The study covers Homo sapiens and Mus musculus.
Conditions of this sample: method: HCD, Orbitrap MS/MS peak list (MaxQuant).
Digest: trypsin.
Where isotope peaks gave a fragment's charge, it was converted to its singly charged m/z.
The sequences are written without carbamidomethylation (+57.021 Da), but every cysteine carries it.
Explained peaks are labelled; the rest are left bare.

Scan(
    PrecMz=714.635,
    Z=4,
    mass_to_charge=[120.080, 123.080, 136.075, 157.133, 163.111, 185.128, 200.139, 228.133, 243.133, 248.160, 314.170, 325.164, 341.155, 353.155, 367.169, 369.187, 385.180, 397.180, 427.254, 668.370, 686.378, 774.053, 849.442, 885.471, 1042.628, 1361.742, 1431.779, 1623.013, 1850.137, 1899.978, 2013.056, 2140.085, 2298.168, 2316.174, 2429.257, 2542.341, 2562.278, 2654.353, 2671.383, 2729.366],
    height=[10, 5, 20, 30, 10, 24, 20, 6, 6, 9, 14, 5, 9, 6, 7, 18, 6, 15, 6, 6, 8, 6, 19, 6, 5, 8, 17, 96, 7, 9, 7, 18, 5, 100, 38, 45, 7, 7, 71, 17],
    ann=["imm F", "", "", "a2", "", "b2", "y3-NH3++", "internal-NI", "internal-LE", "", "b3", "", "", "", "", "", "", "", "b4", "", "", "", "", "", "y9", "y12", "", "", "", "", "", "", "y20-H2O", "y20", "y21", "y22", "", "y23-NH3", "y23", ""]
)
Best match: ALEIIPRQLCDNAGFDATNILNKLR
Est. probability: 90%
Formula: C124H207N37O38S; Calculated monoisotopic mass: 2854.5123 Da; Matched intensity: 54%; Cleavages seen: 6 of 24; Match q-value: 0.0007; Order not shown by the fragments: A1-L2, P6-A13, G14-D16, A17-R25